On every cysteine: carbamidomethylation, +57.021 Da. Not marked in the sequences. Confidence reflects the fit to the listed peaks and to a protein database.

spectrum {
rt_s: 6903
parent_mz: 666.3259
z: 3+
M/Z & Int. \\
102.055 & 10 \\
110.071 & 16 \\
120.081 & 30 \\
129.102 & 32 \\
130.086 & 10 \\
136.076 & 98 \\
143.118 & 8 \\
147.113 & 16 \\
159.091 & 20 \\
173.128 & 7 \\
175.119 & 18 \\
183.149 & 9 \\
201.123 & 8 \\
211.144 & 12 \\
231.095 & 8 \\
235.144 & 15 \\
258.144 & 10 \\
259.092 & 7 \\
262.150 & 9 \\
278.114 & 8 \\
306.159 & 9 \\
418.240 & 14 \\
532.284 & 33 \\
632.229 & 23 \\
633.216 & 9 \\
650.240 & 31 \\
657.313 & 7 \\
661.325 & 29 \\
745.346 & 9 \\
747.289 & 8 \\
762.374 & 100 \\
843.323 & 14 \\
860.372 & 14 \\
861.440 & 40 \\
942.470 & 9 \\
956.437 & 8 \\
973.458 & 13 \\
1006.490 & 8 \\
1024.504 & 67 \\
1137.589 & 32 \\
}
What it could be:
* EEYNNPLIYVTENGVSR	very strong, 99%
Modifications: none
Calculated monoisotopic mass: 1995.9538 Da
Matched intensity: 77%
Bond coverage: 12 of 16
Protein match: Lactase/phlorizin hydrolase (Lct, F8VPT3)
Protein positions: 1742-1758
Organism: Mus musculus
Ion assignments:
mz,ion
102.055,a(1)+
136.076,immonium Y
173.128,int VT-CO
175.119,y(1)+
183.149,int PL-CO
201.123,int VT
211.144,int PL
231.095,a(2)+
259.092,b(2)+
262.150,y(2)+
278.114,int YN
418.240,y(4)+
532.284,y(5)+
632.229,b(5)-H2O+
633.216,b(5)-NH3+
650.240,b(5)+
661.325,y(6)+
745.346,y(7)-NH3+
747.289,b(6)+
762.374,y(7)+
860.372,b(7)+
861.440,y(8)+
956.437,b(8)-NH3+
973.458,b(8)+
1006.490,y(9)-H2O+
1024.504,y(9)+
1137.589,y(10)+

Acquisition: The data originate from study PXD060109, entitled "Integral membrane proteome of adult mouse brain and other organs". The analysed material came from Mus musculus. Proteins were cut into peptides with trypsin.